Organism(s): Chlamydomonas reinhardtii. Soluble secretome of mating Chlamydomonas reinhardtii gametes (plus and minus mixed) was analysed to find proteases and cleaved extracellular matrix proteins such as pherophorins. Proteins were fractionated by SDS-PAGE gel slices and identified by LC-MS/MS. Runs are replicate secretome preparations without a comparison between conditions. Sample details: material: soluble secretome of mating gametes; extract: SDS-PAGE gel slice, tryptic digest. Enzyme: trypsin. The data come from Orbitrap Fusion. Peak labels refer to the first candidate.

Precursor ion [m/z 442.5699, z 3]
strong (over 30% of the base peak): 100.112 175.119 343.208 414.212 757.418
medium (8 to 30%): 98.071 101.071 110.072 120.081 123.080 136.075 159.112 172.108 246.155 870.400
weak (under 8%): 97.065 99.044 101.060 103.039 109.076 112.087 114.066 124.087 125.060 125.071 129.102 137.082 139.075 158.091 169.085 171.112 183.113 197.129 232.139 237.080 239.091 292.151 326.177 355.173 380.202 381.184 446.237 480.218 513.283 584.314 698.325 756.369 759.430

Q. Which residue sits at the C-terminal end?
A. That is arginine (R).

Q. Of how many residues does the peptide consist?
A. Its length is 12 residues.

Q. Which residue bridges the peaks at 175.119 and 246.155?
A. That is a gap of 71.036, so it matches alanine (A) (residue mass 71.037).

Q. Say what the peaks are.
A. y1 at 175.119, y2 at 246.155, y3 at 343.208, y3(2+) at 172.108, b3 at 414.212, b4 at 513.283, b5 at 584.314, b7 at 756.369, b8 at 870.400, y1-NH3 at 158.091, y3-NH3 at 326.177, internal-VA at 171.112, imm H at 110.072, imm R-NH3 at 112.087, imm Y at 136.075

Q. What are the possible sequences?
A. YLHVAGDNLPAR
Probability correct: 99%

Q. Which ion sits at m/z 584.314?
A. Peak at m/z 584.314, assigned b5: the first 5 residues (YLHVA), charge 1+.